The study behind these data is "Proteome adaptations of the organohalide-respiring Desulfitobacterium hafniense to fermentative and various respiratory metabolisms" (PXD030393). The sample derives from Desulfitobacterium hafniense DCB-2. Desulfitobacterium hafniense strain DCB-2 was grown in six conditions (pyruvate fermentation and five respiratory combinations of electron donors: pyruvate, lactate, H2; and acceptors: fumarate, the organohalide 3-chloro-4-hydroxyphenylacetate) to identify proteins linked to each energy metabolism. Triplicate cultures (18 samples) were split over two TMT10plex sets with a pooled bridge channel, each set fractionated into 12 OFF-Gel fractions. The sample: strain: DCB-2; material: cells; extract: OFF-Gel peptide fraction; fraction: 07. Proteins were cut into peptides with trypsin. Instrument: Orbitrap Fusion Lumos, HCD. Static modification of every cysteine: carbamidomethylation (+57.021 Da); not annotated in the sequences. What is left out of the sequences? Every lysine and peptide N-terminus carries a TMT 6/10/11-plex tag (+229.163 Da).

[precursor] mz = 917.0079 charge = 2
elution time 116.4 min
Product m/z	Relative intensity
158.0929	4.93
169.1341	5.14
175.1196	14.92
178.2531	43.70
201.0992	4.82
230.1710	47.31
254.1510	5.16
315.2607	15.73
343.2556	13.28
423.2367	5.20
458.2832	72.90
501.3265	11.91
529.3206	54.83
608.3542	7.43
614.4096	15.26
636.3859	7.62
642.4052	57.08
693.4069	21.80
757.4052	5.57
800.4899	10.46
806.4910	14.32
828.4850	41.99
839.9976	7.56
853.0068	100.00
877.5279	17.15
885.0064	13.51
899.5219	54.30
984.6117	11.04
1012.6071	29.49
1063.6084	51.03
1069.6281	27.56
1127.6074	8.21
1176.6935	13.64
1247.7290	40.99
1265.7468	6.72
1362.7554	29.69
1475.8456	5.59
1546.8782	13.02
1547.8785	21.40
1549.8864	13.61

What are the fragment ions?
mz,ion
175.1196,y1 +R
343.2556,b1 +I
458.2832,b2 +D
529.3206,b3 +A
642.4052,b4 +I
828.4850,b5 +W
899.5219,b6 +A
1012.6071,b7 +I
1069.6281,b8 +G
1265.7468,b10 +PV
158.0929,y1-NH3
757.4052,y7-CH4SO
1127.6074,y10-CH4SO
1247.7290,b10-H2O
315.2607,a1
501.3265,a3
614.4096,a4
800.4899,a5
984.6117,a7
885.0064,p-CH4SO²⁺
254.1510,GPV internal
230.1710,whole tag

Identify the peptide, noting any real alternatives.
IDAIWAIGPVVM[+15.9949]M[+15.9949]R
Chance of being right: 0.99

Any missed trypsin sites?
It has none.